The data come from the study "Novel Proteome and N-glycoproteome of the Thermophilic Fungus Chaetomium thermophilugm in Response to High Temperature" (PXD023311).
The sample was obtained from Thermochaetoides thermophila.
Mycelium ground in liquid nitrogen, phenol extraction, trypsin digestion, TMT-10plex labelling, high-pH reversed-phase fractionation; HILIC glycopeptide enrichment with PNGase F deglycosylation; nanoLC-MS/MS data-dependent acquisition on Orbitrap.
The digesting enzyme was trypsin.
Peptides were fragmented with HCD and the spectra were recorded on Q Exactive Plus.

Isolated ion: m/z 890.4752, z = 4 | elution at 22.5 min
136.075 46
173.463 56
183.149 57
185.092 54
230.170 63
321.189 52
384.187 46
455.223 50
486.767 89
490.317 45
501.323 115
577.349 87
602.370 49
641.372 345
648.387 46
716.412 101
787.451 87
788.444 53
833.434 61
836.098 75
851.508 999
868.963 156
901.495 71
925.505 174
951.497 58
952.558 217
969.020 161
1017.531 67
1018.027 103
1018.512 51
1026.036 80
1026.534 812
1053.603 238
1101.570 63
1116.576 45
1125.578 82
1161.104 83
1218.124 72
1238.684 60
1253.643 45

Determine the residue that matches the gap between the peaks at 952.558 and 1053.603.
Between the peaks lies a gap of 101.045, matching threonine (T), for which the residue mass is 101.048.

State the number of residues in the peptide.
A total of 30 residues.

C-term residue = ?
Residue: arginine (R).

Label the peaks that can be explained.
Imm-Y 136.075
cleaved tag 230.170
y6^2 321.189
PTAN internal 384.187
PTANA internal 455.223
b3 501.323
b4 602.370
y6 641.372
b5 716.412
b6 787.451
y8 851.508
b12^2 868.963
b7 901.495
b13^2 925.505
y9 952.558
b14^2 969.020
b15-H2O^2 1017.531
b15-NH3^2 1018.027
b15^2 1026.534
y10 1053.603
b9 1101.570
b17-H2O^2 1116.576
b17^2 1125.578
b18^2 1161.104
b19^2 1218.124
y12 1238.684
b20^2 1253.643

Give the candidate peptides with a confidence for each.
(tmt)-TAVTNANAEYDK(tmt)LSDPTANATTPLPVQAAR (high)

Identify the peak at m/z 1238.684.
You are looking at y12 at m/z 1238.684, which corresponds to the last 12 residues (NATTPLPVQAAR), charge 1+.

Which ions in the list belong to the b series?
b3, b4, b5, b6, b7, b9, b12, b13, b14, b15, b17, b18, b19 and b20.

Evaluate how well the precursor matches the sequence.
m/z (calc) = 890.4756; error = -0.4 ppm.

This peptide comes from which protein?
CID domain-containing protein (CTHT_0067800, G0SGW4, Chaetomium thermophilum), residues 175 to 204.